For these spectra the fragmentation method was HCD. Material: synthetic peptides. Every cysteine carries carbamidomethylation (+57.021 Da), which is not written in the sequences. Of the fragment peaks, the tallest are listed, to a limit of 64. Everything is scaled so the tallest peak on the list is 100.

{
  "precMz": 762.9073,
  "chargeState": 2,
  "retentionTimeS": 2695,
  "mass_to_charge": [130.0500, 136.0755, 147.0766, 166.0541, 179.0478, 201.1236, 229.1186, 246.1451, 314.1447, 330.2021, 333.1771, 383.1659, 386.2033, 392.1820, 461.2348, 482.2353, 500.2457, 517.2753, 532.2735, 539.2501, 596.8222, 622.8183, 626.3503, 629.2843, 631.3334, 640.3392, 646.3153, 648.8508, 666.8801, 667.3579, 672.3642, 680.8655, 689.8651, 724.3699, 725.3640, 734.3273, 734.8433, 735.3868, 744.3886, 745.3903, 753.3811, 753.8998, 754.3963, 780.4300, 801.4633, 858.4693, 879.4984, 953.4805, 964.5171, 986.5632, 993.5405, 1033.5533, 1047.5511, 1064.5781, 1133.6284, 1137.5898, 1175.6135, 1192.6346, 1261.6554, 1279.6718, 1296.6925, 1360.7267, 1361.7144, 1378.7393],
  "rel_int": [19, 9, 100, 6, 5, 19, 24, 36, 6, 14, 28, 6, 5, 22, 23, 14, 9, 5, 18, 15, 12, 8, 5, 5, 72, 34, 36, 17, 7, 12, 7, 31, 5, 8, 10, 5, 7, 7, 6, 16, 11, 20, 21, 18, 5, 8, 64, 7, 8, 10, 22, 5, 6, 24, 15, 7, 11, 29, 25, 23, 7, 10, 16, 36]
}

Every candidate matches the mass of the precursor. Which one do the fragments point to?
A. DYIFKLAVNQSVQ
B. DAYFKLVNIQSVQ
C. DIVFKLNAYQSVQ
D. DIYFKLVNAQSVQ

DIYFKLVNAQSVQ (D).

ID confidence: high
Fragment matches:
mz,ion
130.0500,y_1-NH3
136.0755,immonium Y
147.0766,y_1
201.1236,a_2
229.1186,b_2
246.1451,y_2
314.1447,internal NAQ
333.1771,y_3
386.2033,internal AQSV
392.1820,b_3
461.2348,y_4
532.2735,y_5
539.2501,b_4
596.8222,b_10²⁺
629.2843,y_6-NH3
631.3334,b_11-H2O²⁺
640.3392,b_11²⁺
646.3153,y_6
648.8508,y_11²⁺
680.8655,b_12-H2O²⁺
745.3903,y_7
753.8998,prec-H2O²⁺
754.3963,prec-NH3²⁺
780.4300,b_6
858.4693,y_8
879.4984,b_7
986.5632,y_9
993.5405,b_8
1047.5511,b_9-NH3
1064.5781,b_9
1133.6284,y_10
1175.6135,b_10-NH3
1192.6346,b_10
1261.6554,b_11-H2O
1279.6718,b_11
1296.6925,y_11
1360.7267,b_12-H2O
1361.7144,b_12-NH3
1378.7393,b_12